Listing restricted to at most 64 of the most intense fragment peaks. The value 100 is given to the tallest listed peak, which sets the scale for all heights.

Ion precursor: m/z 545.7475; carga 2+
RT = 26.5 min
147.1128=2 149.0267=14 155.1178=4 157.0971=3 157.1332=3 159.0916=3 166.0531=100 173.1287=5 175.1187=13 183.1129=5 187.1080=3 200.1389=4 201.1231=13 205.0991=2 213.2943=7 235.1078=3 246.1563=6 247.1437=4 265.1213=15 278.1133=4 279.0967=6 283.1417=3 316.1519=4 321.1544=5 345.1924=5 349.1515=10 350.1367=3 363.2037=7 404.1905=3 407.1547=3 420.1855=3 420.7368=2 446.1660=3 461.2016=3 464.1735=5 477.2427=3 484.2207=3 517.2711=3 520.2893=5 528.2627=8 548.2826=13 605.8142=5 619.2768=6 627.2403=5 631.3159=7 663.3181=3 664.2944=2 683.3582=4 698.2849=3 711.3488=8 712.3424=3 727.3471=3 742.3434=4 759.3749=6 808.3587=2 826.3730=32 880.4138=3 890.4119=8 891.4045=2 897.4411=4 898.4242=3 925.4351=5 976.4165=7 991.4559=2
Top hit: KAYGGAYDVM[Oxidation] (99%)
Modifications: oxidation on M10
Monoisotopic mass: 1089.4801 Da
Matched intensity: 58%
Backbone bonds with an ion: 7 of 9
Source protein: Propionyl-CoA carboxylase beta chain, mitochondrial (PCCB, P05166)
Residues: 433-442
Explained peaks: 166.0531 [y1], 183.1129 [b2-NH3], 200.1389 [b2], 201.1231 [y2-CH4SO], 235.1078 [int. AY], 265.1213 [y2], 278.1133 [int. YGG], 279.0967 [int. YD], 316.1519 [y3-CH4SO], 345.1924 [b3-H2O], 349.1515 [int. AYGG], 350.1367 [int. AYD], 363.2037 [b3], 407.1547 [int. GAYD], 477.2427 [b5], 520.2893 [a6], 548.2826 [b6], 664.2944 [y7-CH4SO], 711.3488 [b7], 808.3587 [b8-H2O], 826.3730 [b8], 897.4411 [a9], 925.4351 [b9]

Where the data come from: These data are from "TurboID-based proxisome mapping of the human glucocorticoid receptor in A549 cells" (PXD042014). Organism of origin: Homo sapiens. Proteins were digested with trypsin. Instrument used: Q Exactive HF. Fragmentation used: HCD.